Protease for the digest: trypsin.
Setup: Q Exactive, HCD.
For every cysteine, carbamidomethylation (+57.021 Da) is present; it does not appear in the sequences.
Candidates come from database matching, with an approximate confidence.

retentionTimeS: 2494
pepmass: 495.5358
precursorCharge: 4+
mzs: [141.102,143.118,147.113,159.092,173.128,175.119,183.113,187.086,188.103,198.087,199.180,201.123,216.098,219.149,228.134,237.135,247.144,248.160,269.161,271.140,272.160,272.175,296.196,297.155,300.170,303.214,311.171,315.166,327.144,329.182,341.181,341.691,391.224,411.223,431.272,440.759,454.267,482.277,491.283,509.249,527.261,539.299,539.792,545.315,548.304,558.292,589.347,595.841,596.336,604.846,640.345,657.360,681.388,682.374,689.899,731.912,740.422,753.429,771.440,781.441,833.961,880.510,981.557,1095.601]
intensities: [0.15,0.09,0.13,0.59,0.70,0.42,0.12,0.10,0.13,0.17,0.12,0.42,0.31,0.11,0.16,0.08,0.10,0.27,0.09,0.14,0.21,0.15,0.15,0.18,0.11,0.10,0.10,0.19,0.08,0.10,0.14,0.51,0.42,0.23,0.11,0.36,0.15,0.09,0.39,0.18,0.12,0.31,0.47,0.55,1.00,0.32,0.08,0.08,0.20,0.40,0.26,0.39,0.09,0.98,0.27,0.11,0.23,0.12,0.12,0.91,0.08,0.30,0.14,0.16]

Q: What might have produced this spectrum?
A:
1. LSLWTGLINTVVHNQKR [confident]

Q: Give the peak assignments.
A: 548.304 (y9^2); 682.374 (y5); 781.441 (y6); 173.128 (a2); 159.092 (imm(W)); 545.315 (y4); 341.691 (y5^2); 539.792 (y9-17^2); 201.123 (b2); 175.119 (y1); 391.224 (y6^2); 604.846 (y10^2); 491.283 (y8^2); 440.759 (y7^2); 216.098 (NT internal); 539.299 (y9-18^2); 880.510 (y7); 689.899 (y12^2); 640.345 (b6-18); 740.422 (y13^2); 272.160 (TGL internal); 596.336 (y10-17^2); 315.166 (NTV internal); 297.155 (NTV-18 internal); 198.087 (NT-18 internal); 228.134 (IN internal); 1095.601 (y9); 272.175 (LW-28 internal); 296.196 (b3-18); 981.557 (y8); 188.103 (NT-28 internal); 183.113 (b2-18); 753.429 (b7-18); 771.440 (b7); 431.272 (y3); 731.912 (y13-17^2); 300.170 (LW internal); 303.214 (y2); 329.182 (INT internal); 311.171 (INT-18 internal); 482.277 (b4-18); 681.388 (y12-17^2); 595.841 (y10-18^2); 237.135 (VH internal)

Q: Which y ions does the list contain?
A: y1, y2, y3, y4, y5, y6, y7, y8, y9, y10, y12 and y13.

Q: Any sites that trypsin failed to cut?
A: The enzyme failed to cut after K16, giving a count of 1.

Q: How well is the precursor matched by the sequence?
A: We calculate m/z 495.5351, so the error is +1.4 ppm.

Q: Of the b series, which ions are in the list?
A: b2 and b7.